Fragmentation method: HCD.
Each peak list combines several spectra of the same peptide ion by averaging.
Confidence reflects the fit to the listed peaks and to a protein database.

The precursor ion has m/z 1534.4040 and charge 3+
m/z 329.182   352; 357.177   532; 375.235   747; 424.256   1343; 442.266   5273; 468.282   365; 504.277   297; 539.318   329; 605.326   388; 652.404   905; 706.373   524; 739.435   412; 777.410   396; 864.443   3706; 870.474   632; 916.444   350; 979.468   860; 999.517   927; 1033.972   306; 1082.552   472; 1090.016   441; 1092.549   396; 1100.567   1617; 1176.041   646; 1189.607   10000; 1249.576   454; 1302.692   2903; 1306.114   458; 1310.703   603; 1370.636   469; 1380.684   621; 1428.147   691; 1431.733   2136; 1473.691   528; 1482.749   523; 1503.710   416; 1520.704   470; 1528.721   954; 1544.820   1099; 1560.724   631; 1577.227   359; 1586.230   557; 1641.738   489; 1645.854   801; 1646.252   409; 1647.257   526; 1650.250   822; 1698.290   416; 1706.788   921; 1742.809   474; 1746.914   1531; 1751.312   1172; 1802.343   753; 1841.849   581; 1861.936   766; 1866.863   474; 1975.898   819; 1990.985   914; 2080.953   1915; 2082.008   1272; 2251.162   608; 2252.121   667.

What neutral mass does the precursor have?
Applying (m/z − 1.00728) × 3 yields 4600.190 Da.

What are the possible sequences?
IAKEPISMETPIGDDEDSHLGDFIEDTTLELPLDSATTESLR 0.99

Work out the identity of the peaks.
- int. AKE, 329.182
- y3, 375.235
- b4-H2O, 424.256
- b4, 442.266
- int. KEPI, 468.282
- y4, 504.277
- b5, 539.318
- y5, 605.326
- b6, 652.404
- y6, 706.373
- b7, 739.435
- y7, 777.410
- y8, 864.443
- b8, 870.474
- y9, 979.468
- b9, 999.517
- b10-H2O, 1082.552
- b20 2+, 1090.016
- y10, 1092.549
- b10, 1100.567
- b22 2+, 1176.041
- y11, 1189.607
- b23 2+, 1249.576
- y12, 1302.692
- b24 2+, 1306.114
- b12, 1310.703
- b25 2+, 1370.636
- y25 2+, 1380.684
- b26 2+, 1428.147
- y13, 1431.733
- b14, 1482.749
- p-NH3 3+, 1528.721
- y14, 1544.820
- b29-NH3 2+, 1577.227
- b30-NH3 2+, 1641.738
- y15, 1645.854
- y30 2+, 1646.252
- b30 2+, 1650.250
- b31-NH3 2+, 1698.290
- y32-NH3 2+, 1742.809
- y16, 1746.914
- y32 2+, 1751.312
- b17, 1841.849
- y17, 1861.936
- y18, 1990.985

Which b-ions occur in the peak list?
b4, b5, b6, b7, b8, b9, b10, b12, b14, b17, b20, b22, b23, b24, b25, b26 and b30.

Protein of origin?
RNA polymerase sigma factor RpoD (rpoD, P00579), residues 500 to 541.

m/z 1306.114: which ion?
m/z 1306.114 = b24 2+; the first 24 residues (IAKEPISMETPIGDDEDSHLGDFI), charge 2+.